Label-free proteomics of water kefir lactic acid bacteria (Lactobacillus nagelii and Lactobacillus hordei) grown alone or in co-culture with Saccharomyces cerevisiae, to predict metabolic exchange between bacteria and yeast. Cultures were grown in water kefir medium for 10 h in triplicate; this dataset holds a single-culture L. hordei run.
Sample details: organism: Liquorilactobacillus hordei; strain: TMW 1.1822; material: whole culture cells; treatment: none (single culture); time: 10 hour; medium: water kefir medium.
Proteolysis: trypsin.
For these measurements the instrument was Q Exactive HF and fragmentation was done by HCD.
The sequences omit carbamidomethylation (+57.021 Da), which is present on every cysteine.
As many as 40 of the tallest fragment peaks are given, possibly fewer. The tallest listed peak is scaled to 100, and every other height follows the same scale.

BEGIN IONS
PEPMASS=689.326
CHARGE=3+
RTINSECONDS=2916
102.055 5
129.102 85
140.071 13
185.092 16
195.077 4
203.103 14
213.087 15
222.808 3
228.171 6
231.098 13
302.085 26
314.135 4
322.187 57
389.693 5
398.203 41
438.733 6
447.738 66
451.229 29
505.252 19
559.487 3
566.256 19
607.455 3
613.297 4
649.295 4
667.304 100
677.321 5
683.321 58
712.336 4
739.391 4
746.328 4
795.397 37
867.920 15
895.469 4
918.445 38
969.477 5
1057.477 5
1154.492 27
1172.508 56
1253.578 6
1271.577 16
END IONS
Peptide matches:
1) ETTEERPVDDVKTDEFR, probability 0.99
Elemental formula: C86H136N24O35 | Theoretical neutral mass: 2064.9600 Da | Share of listed intensity explained: 79% | From protein: Cell division protein FtsZ (ftsZ, A0A3Q8C9U5) | Measured neutral mass: 2064.956 Da | Stretches of unproven order: E1-T2, E4-R6, P7-D9, F16-R17
Annotation: [(102.055, "a1"), (203.103, "a2"), (213.087, "b2-H2O"), (228.171, "internal VK"), (231.098, "b2"), (314.135, "b3-H2O"), (322.187, "y2"), (389.693, "y6-NH3^2"), (398.203, "y6^2"), (438.733, "y7-H2O^2"), (447.738, "y7^2"), (451.229, "y3"), (505.252, "y8^2"), (566.256, "y4"), (649.295, "y5-H2O"), (667.304, "y5"), (683.321, "prec-H2O^3"), (746.328, "b6"), (795.397, "y6"), (867.920, "y14^2"), (918.445, "y15^2"), (1057.477, "b9"), (1154.492, "b10-H2O"), (1172.508, "b10"), (1253.578, "b11-H2O"), (1271.577, "b11")]